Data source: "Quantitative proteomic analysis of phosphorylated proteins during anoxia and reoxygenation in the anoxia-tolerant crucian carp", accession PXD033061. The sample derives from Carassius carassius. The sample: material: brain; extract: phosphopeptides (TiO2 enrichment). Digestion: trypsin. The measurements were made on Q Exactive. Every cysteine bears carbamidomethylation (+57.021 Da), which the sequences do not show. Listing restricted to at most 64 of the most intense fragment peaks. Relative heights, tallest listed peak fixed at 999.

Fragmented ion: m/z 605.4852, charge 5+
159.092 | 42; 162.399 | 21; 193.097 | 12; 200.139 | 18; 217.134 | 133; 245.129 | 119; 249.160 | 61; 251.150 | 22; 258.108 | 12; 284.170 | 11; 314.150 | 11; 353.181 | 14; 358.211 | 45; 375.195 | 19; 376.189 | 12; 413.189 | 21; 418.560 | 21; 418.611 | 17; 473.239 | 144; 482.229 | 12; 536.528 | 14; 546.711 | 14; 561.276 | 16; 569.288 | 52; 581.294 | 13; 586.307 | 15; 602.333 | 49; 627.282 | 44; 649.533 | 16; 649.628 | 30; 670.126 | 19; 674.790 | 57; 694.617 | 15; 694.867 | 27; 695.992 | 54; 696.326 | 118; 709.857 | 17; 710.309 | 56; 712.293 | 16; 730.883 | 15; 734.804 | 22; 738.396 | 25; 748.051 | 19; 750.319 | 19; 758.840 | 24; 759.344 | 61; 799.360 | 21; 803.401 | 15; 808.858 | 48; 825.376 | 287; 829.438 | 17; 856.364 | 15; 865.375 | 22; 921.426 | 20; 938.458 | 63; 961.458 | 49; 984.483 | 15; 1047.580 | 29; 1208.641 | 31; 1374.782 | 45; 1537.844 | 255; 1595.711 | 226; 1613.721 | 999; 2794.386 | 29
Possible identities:
1. LHSTEQELPFLDPPASSLCHHHDNNK (high)
Modifications: only the fixed ones | Elemental formula: C130H195N39O43S | Theoretical neutral mass: 3022.3992 Da | Error: -3.2 ppm | Explained intensity: 67% | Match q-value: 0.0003 | Neutral mass: 3022.390 Da | Stretches of unproven order: L1-H2, S3-Q6, P9-F10, L11-D12, S16-H21, H22-D23, N24-K26
Ions assigned:
- 375.195: y3
- 627.282: y5
- 314.150: y5++
- 674.790: y11++
- 710.309: y12++
- 758.840: y13++
- 1613.721: y14
- 921.426: y16++
- 695.992: y18+++
- 251.150: b2
- 696.326: b6
- 825.376: b7
- 413.189: b7++
- 938.458: b8
- 750.319: y13-NH3++
- 1595.711: y14-H2O
- 856.364: y15-NH3++
- 217.134: PF-CO internal
- 245.129: PF internal
- 258.108: EQ internal
- 353.181: PPAS internal
- 358.211: LPF internal
- 376.189: FLD internal
- 473.239: PFLD internal